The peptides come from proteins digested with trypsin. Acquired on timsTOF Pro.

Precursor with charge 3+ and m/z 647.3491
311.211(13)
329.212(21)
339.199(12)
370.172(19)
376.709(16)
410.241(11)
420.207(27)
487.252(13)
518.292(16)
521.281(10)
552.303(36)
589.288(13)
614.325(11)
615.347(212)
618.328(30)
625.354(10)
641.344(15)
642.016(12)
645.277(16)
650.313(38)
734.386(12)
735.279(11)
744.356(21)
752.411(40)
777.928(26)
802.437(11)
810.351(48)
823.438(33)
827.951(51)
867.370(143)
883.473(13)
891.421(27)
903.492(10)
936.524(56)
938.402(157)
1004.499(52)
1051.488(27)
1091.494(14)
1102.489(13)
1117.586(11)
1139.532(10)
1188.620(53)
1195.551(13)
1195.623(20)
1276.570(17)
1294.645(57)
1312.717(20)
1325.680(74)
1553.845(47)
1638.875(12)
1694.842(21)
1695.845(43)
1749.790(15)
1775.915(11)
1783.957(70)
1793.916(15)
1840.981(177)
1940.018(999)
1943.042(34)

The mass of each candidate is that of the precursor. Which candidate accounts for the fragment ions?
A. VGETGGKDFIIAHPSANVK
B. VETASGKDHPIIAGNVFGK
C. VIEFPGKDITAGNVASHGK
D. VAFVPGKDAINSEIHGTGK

A; VGETGGKDFIIAHPSANVK. Looking at matched b and y ions, we get 18 for A, 2 for B, 2 for C and 2 for D.

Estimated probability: 0.99
Ion assignments:
mz,ion
370.17,PSAN internal
376.71,y7²⁺
518.29,y5
552.30,y16³⁺
614.33,y18³⁺
615.35,y6
641.34,parent-H2O³⁺
734.39,y7-H2O
744.36,b8
752.41,y7
823.44,y8
827.95,y16²⁺
883.47,y17-H2O²⁺
891.42,b9
936.52,y9
1004.50,b10
1117.59,b11
1188.62,b12
1325.68,b13
1553.85,y15
1694.84,b17
1775.92,b18-H2O
1783.96,y17
1793.92,b18
1840.98,y18
1940.02,parent